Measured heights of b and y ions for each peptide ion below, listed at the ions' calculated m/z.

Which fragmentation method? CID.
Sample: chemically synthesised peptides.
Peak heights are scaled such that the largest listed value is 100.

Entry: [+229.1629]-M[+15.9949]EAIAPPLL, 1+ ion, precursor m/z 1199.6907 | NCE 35
1068.596|13% [b8]
858.459|4% [b6]
761.406|100% [b5]
690.369|32% [b4]
577.285|11% [b3]
506.248|4% [b2]
439.292|4% [y4]

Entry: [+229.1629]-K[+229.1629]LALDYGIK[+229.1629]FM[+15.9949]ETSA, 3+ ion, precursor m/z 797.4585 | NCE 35
1506.735|2% [y11]
1391.708|10% [y10]
1332.829|2% [b8]
1228.645|5% [y9]
1219.745|3% [b7]
1171.623|2% [y8]
1162.724|3% [b6]
1107.644|5% [b13 2+]
1058.539|10% [y7]
1057.120|10% [b12 2+]
999.660|7% [b5]
992.599|7% [b11 2+]
919.081|16% [b10 2+]
884.633|3% [b4]
845.547|45% [b9 2+]
771.549|5% [b3]
753.871|9% [y11 2+]
701.281|6% [y6]
700.512|4% [b2]
696.358|12% [y10 2+]
666.918|15% [b8 2+]
614.826|2% [y9 2+]
610.376|23% [b7 2+]
587.428|3% [b1]
586.315|1% [y8 2+]
581.865|10% [b6 2+]
554.213|2% [y5]
500.334|100% [b5 2+]
442.820|6% [b4 2+]
386.278|9% [b3 2+]
294.218|2% [b1 2+]

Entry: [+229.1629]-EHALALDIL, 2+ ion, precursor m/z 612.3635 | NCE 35
979.541|3% [b7]
865.514|2% [y8]
864.514|4% [b6]
751.430|4% [b5]
680.393|4% [b4]
567.309|2% [b3]
546.816|24% [b8 2+]
496.272|1% [b2]
490.274|100% [b7 2+]
433.261|2% [y8 2+]
432.761|3% [b6 2+]
376.219|9% [b5 2+]
340.700|3% [b4 2+]

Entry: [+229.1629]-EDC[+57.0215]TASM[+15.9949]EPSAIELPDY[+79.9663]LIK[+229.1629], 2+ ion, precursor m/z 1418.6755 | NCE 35
1991.878|10% [b16]
1943.964|5% [y14]
1876.851|3% [b15]
1796.928|2% [y13]
1779.798|57% [b14]
1667.886|66% [y12]
1666.714|35% [b13]
1570.833|13% [y11]
1537.671|29% [b12]
1483.801|12% [y10]
1424.587|4% [b11]
1353.550|20% [b10]
1299.680|8% [y8]
1266.518|3% [b9]
1239.573|4% [y19 2+]
1182.059|6% [y18 2+]
1170.637|68% [y7]
1169.465|68% [b8]
1102.044|2% [y17 2+]
1057.553|100% [y6]
1051.520|2% [y16 2+]
1040.423|11% [b7]
1016.002|3% [y15 2+]
972.486|1% [y14 2+]
960.500|11% [y5]
893.387|16% [b6]
845.474|22% [y4]
834.447|1% [y12 2+]
806.355|16% [b5]
785.920|1% [y11 2+]
735.318|4% [b4]
634.270|4% [b3]
602.444|5% [y3]
489.360|4% [y2]
474.240|19% [b2]

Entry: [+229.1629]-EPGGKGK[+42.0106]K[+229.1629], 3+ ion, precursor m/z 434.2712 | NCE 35
755.425|11% [b6]
698.403|5% [b5]
603.403|30% [y3]
570.308|8% [b4]
546.381|13% [y2]
513.287|4% [b3]
471.800|10% [y7 2+]
463.269|8% [b7 2+]
456.266|3% [b2]
423.274|50% [y6 2+]
394.763|3% [y5 2+]
378.216|9% [b6 2+]
376.276|88% [y1]
366.252|4% [y4 2+]
359.213|100% [b1]
349.705|2% [b5 2+]
302.205|33% [y3 2+]
273.694|9% [y2 2+]
188.642|2% [y1 2+]

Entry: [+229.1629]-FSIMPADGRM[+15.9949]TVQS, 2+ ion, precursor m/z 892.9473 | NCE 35
1408.656|6% [y13]
1208.540|12% [y11]
1077.499|25% [y10]
991.512|100% [b7]
840.426|25% [b13 2+]
794.383|56% [y7]
776.397|12% [b12 2+]
708.395|44% [b4]
577.355|25% [b3]
464.271|12% [b2]
377.239|6% [b1]

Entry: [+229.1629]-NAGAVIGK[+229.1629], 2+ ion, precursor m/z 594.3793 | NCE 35
844.545|50% [y7]
812.483|30% [b7]
773.508|74% [y6]
755.461|66% [b6]
716.487|20% [y5]
645.450|44% [y4]
642.377|82% [b5]
546.381|100% [y3]
543.309|63% [b4]
472.272|28% [b3]
433.297|99% [y2]
422.776|2% [y7 2+]
415.250|49% [b2]
387.258|21% [y6 2+]
376.276|34% [y1]
358.747|4% [y5 2+]
344.213|46% [b1]

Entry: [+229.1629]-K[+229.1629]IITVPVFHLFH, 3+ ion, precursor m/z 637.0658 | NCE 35
1356.902|7% [b8]
1209.678|5% [y10]
1096.594|4% [y9]
1013.712|13% [b5]
995.546|4% [y8]
914.644|2% [b4]
896.478|12% [y7]
877.560|81% [b11 2+]
813.596|4% [b3]
804.026|82% [b10 2+]
799.425|4% [y6]
747.484|100% [b9 2+]
700.357|8% [y5]
678.955|63% [b8 2+]
605.420|33% [b7 2+]
587.428|4% [b1]
555.886|6% [b6 2+]
553.288|2% [y4]
507.360|25% [b5 2+]
457.826|14% [b4 2+]
448.742|7% [y7 2+]
416.229|7% [y3]
407.302|14% [b3 2+]
350.682|7% [y5 2+]
303.145|18% [y2]
294.218|4% [b1 2+]

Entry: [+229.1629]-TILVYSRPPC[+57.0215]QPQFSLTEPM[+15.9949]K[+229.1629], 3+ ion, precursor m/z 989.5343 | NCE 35
1318.693|40% [y20 2+]
1262.151|40% [y19 2+]
1205.609|60% [y18 2+]
1174.120|100% [b18 2+]
1156.074|40% [y17 2+]
1109.598|40% [b17 2+]
1062.651|80% [b7]
1059.074|40% [b16 2+]
1050.570|20% [y7]
1002.532|20% [b15 2+]
963.538|20% [y6]
959.016|20% [b14 2+]
952.976|80% [y14 2+]
885.482|20% [b13 2+]
821.453|20% [b12 2+]
819.518|20% [b5]
772.926|40% [b11 2+]
656.454|40% [b4]
620.364|80% [y3]
557.386|80% [b3]
444.302|40% [b2]
376.276|40% [y1]